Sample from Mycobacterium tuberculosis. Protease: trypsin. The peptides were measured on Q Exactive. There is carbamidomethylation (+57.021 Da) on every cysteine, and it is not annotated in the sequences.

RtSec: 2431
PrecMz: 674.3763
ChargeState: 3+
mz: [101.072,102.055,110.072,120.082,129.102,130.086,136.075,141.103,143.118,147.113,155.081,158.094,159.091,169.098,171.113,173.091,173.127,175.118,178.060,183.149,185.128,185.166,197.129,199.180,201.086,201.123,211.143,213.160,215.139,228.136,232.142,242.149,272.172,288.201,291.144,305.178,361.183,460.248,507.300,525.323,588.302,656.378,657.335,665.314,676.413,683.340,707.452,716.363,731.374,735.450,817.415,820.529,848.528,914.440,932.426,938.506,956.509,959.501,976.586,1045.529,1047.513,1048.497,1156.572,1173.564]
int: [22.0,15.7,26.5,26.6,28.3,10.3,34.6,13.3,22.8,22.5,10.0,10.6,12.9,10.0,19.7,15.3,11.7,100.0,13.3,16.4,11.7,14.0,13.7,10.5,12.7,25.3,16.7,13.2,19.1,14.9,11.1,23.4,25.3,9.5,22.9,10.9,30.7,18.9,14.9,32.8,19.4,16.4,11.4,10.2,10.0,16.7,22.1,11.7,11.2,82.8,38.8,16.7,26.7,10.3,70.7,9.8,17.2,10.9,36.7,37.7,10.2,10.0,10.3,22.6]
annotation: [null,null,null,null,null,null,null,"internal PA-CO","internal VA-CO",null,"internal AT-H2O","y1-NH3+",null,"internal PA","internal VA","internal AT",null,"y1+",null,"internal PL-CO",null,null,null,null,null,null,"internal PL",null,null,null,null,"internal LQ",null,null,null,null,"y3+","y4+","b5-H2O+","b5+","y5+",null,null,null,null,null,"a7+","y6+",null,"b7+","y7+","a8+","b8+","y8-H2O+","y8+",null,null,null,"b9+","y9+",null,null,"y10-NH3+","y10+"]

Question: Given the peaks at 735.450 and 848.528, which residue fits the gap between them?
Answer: Gap 113.078: leucine or isoleucine (L/I), residue mass 113.084.

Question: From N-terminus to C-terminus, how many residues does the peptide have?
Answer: It contains 18 residues.

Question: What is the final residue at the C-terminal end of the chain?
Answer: Residue: arginine (R).

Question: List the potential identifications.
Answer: VRPATPLLQIDTQQVADR
How sure: near certain

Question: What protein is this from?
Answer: Cell division protein FtsQ (ftsQ, P9WNA1), residues 148 to 165.